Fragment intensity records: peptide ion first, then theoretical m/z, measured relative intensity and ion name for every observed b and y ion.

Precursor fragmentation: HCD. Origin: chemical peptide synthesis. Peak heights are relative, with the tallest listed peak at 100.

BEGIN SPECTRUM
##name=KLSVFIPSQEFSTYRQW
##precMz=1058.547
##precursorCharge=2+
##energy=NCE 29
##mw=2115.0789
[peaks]
242.186 / 9 b_2
329.218 / 6 b_3
428.287 / 15 b_4
489.257 / 4 y_3
575.355 / 26 b_5
652.320 / 2 y_4
688.439 / 81 b_6
714.831 / 11 y_11^2
753.368 / 4 y_5
771.373 / 2 y_12^2
785.492 / 2 b_7
840.400 / 6 y_6
892.473 / 2 b_15^2
956.502 / 4 b_16^2
987.468 / 9 y_7
1116.511 / 6 y_8
1129.625 / 2 b_10
1244.569 / 2 y_9
1331.601 / 6 y_10
1428.654 / 100 y_11
1541.738 / 6 y_12
END SPECTRUM

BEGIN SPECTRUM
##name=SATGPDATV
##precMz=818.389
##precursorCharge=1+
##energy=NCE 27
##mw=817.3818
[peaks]
159.076 / 2 b_2
219.134 / 1 y_2
260.124 / 3 b_3
290.171 / 2 y_3
317.146 / 5 b_4
414.198 / 10 b_5
502.251 / 80 y_5
529.225 / 20 b_6
559.272 / 78 y_6
600.262 / 68 b_7
660.320 / 100 y_7
701.310 / 51 b_8
731.357 / 3 y_8
END SPECTRUM

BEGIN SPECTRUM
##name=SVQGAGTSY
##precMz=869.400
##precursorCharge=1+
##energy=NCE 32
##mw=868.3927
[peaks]
182.081 / 21 y_1
187.108 / 60 b_2
269.113 / 98 y_2
315.166 / 68 b_3
370.161 / 26 y_3
372.188 / 100 b_4
427.182 / 14 y_4
443.225 / 35 b_5
500.246 / 21 b_6
555.241 / 40 y_6
601.294 / 19 b_7
683.299 / 31 y_7
END SPECTRUM